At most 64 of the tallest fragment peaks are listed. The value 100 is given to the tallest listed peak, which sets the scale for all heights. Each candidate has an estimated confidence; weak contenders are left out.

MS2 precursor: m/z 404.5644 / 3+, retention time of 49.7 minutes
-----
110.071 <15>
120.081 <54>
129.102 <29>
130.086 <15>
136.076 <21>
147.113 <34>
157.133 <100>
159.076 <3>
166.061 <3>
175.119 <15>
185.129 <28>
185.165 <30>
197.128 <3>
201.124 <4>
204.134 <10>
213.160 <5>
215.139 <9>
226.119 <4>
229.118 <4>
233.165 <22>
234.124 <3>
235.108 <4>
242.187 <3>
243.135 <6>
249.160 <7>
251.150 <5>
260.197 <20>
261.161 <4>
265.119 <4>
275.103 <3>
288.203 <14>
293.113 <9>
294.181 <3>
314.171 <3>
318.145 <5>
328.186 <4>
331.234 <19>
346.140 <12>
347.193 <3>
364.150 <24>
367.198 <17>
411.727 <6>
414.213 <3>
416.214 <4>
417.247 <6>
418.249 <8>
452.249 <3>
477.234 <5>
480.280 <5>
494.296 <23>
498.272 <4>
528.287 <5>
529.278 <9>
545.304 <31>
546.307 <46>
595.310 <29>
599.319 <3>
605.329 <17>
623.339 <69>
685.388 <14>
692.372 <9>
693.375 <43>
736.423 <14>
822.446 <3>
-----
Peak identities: 110.07 (imm. H), 129.10 (y1-H2O), 130.09 (y1-NH3), 136.08 (imm. Y), 147.11 (y1), 249.16 (a2), 347.19 (y3), 411.73 (y7++), 685.39 (y6), 822.45 (y7)
Candidate: LYIHPQLAEK
Probability: 0.90
Not ruled out: none in contention
PTMs: none
Molecular formula: C57H90N14O15
Monoisotopic mass: 1210.6710 Da
Precursor mass error: +0.3 ppm
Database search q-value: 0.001

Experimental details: The proteins underwent trypsin digestion. The instrument was Orbitrap Exploris 480, and the fragmentation method was HCD.